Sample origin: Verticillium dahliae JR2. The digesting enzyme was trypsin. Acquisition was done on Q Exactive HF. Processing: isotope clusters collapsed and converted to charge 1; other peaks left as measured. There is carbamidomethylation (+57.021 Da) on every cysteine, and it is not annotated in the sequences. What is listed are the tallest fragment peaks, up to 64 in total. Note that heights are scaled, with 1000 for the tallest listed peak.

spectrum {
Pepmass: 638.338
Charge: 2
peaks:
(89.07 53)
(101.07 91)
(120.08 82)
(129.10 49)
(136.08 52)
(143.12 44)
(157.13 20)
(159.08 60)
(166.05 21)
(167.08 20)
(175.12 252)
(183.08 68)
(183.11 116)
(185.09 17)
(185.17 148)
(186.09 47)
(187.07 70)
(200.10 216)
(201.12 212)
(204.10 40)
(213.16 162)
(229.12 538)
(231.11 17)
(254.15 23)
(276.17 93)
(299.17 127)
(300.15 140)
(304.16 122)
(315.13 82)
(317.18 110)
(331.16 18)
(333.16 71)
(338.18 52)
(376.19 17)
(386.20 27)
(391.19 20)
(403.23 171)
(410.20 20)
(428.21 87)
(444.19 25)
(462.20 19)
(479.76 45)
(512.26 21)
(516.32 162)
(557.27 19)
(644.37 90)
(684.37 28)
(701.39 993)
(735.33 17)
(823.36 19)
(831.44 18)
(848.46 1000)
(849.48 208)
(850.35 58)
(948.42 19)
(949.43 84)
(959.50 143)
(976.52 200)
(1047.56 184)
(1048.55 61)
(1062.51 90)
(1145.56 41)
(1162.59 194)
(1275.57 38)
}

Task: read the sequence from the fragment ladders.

Precursor: m/z 638.338; charge: 2+; neutral mass: 1274.661 Da.

The y series goes from the C-terminus, and its starting value is water plus a proton (19.018):
y1 175.12: +156.10 = R
y2 304.16: +129.04 = E
y3 403.23: +99.07 = V
y4 516.32: +113.09 = L/I
y5 644.37: +128.05 = Q
y6 701.39: +57.02 = G
y7 848.46: +147.07 = F
y8 976.52: +128.06 = Q
y9 1047.56: +71.04 = A
y10 1162.59: +115.03 = D
Step from the final y ion to the whole peptide (MH+): 113.08 = L/I

Here is the b series, read from the N-terminus and starting from a proton (1.007):
b2 229.12: +228.11 = a gap (could be D + L/I, or E + V, or M + P, in either order)
b3 300.15: +71.03 = A
b4 428.21: +128.06 = Q

The match is LDAQFGQIVER (calculated mass 1274.662 Da). Caveat: nothing in these steps tells L from I.

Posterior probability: 0.99
Ions assigned:
848.46 y7
701.39 y6
229.12 b2
175.12 y1
200.10 AQ internal
201.12 a2
976.52 y8
1162.59 y10
1047.56 y9
403.23 y3
213.16 IV internal
516.32 y4
185.17 IV-CO internal
959.50 y8-NH3
300.15 b3
299.17 GQI internal
304.16 y2
101.07 immonium Q
644.37 y5
428.21 b4
120.08 immonium F
315.13 DAQ internal
333.16 QFG internal
187.07 DA internal
159.08 DA-CO internal
186.09 GQ internal
479.76 y8-H2O++
1145.56 y10-NH3
684.37 y6-NH3
386.20 y3-NH3
410.20 b4-H2O
462.20 DAQF internal
557.27 b5-H2O
831.44 y7-NH3